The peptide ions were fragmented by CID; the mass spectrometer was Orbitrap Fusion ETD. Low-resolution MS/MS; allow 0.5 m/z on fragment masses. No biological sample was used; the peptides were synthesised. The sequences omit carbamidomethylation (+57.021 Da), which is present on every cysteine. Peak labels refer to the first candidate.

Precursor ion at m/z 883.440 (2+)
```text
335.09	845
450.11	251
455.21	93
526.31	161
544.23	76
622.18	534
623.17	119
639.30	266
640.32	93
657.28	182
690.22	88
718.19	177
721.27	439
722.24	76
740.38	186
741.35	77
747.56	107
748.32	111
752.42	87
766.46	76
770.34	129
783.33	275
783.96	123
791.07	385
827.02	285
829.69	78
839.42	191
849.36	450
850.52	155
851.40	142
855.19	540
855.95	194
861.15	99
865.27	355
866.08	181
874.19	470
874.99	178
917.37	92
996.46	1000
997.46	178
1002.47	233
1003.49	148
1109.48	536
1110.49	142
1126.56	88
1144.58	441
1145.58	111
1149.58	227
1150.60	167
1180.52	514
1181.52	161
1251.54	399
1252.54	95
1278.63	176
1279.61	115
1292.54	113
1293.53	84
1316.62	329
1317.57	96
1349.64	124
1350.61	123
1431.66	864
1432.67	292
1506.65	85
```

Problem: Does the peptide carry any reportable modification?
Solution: The answer is no.

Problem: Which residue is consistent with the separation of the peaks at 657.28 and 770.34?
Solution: Spacing 113.06 -> leucine or isoleucine (L/I), residue mass 113.08.

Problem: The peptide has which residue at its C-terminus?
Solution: Arginine, symbol R.

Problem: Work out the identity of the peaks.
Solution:
335.09 → y2
450.11 → y3
622.18 → y5
623.17 → y5 iso1
639.30 → b6-H2O
657.28 → b6
690.22 → y12++
721.27 → y6
722.24 → y6 iso1
752.42 → b7-H2O
770.34 → b7
783.33 → y13++
827.02 → y14++
849.36 → y7
850.52 → y7 iso1
874.19 → prec-H2O++
917.37 → b8
996.46 → y8
997.46 → y8 iso1
1109.48 → y9
1110.49 → y9 iso1
1126.56 → b10-H2O
1144.58 → b10
1145.58 → b10 iso1
1180.52 → y10
1181.52 → y10 iso1
1251.54 → y11
1252.54 → y11 iso1
1316.62 → b12
1317.57 → b12 iso1
1431.66 → b13
1432.67 → b13 iso1

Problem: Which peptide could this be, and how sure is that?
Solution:
* ISWQAAIFKVGDDCR: 0.99

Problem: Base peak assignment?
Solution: At m/z 996.46: y8, corresponding to the last 8 residues (FKVGDDCR), charge 1+.

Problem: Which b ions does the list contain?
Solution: b6, b7, b8, b10, b12 and b13.

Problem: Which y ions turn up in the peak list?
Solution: y2, y3, y5, y6, y7, y8, y9, y10, y11, y12, y13 and y14.

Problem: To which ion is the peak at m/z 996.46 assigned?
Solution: The annotation at m/z 996.46 is y8, which stands for the last 8 residues (FKVGDDCR), charge 1+.